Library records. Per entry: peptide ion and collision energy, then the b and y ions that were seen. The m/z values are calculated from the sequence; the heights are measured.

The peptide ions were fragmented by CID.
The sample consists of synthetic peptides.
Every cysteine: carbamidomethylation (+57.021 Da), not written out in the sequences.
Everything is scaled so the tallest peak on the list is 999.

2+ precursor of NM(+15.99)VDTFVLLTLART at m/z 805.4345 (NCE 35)
262.09	49	b2
276.17	29	y2
347.20	67	y3
361.15	40	b3
394.26	1	y7^2
443.79	1	y8^2
460.29	137	y4
476.18	42	b4
517.32	4	y9^2
561.34	306	y5
577.23	31	b5
625.36	1	y11^2
674.42	181	y6
724.30	49	b6
745.91	999	b13^2
748.41	8	y13^2
787.50	246	y7
823.37	76	b7
886.57	135	y8
936.45	92	b8
1033.64	109	y9
1049.53	172	b9
1134.69	77	y10
1150.58	95	b10
1249.72	140	y11
1263.67	19	b11
1334.70	51	b12
1348.78	124	y12

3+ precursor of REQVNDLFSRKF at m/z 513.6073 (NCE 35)
166.09	64	y1
207.61	8	b3^2
225.64	24	y3^2
257.14	18	b4^2
269.16	42	y4^2
286.15	54	b2
294.18	19	y2
314.16	29	b5^2
342.70	169	y5^2
371.68	170	b6^2
399.24	753	y6^2
414.21	299	b3
428.22	33	b7^2
450.28	53	y3
456.75	126	y7^2
501.75	135	b8^2
513.77	2	y8^2
537.31	505	y4
545.27	6	b9^2
563.31	18	y9^2
623.32	106	b10^2
627.32	95	b5
627.34	95	y10^2
684.38	988	y5
687.37	332	b11^2
691.86	16	y11^2
742.35	999	b6
797.47	81	y6
855.43	203	b7
912.49	63	y7
1002.50	12	b8
1026.54	15	y8
1089.53	1	b9
1125.61	2	y9

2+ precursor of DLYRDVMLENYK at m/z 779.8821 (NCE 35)
229.12	4	b2
310.18	138	y2
381.69	4	b6^2
392.18	7	b3
399.20	3	y6^2
424.22	245	y3
447.21	9	b7^2
506.24	5	y8^2
548.28	79	b4
553.26	157	y4
568.28	33	b9^2
584.29	18	y9^2
625.30	21	b10^2
663.31	242	b5
666.35	277	y5
706.83	145	b11^2
722.37	999	y11^2
762.38	314	b6
797.39	113	y6
893.42	421	b7
896.45	159	y7
1006.50	496	b8
1011.48	94	y8
1135.55	587	b9
1167.58	14	y9
1249.59	422	b10
1330.65	8	y10
1412.65	207	b11

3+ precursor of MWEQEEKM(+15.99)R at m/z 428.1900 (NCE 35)
175.12	2	y1
225.63	4	y3^2
290.15	104	y4^2
318.13	69	b2
322.15	5	y2
354.67	2	y5^2
418.70	26	y6^2
447.17	6	b3
450.25	4	y3
483.22	307	y7^2
554.73	1	b8^2
576.26	999	y8^2
579.29	5	y4
704.27	9	b5
708.33	3	y5
833.31	1	b6
836.39	1	y6
961.41	1	b7
965.44	1	y7